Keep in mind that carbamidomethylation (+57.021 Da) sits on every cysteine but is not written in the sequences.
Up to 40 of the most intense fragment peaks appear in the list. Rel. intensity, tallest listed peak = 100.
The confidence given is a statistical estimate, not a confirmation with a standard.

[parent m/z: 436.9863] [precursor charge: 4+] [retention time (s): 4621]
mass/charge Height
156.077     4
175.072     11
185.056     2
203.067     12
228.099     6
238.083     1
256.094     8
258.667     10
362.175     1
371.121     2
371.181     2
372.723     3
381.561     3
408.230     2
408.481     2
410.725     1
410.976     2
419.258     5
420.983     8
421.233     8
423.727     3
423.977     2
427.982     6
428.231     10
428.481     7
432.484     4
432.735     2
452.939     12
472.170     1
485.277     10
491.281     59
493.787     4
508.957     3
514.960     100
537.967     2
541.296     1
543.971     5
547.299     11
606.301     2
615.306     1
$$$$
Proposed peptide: DSADTLRLELDGGRVK (99%)
PTMs: none; Molecular formula: C72H125N23O27; Precursor error: +2.6 ppm; Bonds covered: 9 of 15; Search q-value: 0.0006
Peak identities: y5++ 258.667, y7++ 372.723, y9++ 493.787, y10+++ 381.561, y11+++ 419.258, y12+++ 452.939, y13+++ 491.281, y14+++ 514.960, y15+++ 543.971, y15++++ 408.230, b2 203.067, b11++ 615.306, y9-NH3++ 485.277, b2-H2O 185.056, b3-H2O 256.094, b4-H2O 371.121, b5-H2O 472.170, b7-H2O++ 371.181, b11-H2O++ 606.301, a2 175.072, precursor-H2O++++ 432.484, precursor-NH3++++ 432.735, y15++++ M+1 408.481

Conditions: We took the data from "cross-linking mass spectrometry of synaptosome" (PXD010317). Material from Mus musculus was analysed. Sample conditions: run type: fraction series; strain: C57BL/6; material: cerebellum; extract: synaptosome fraction; treatment: DSSO cross-linking; fraction: SCX fraction 17. Proteins were proteolysed with trypsin. Recorded with CID fragmentation (instrument: LTQ Orbitrap Elite).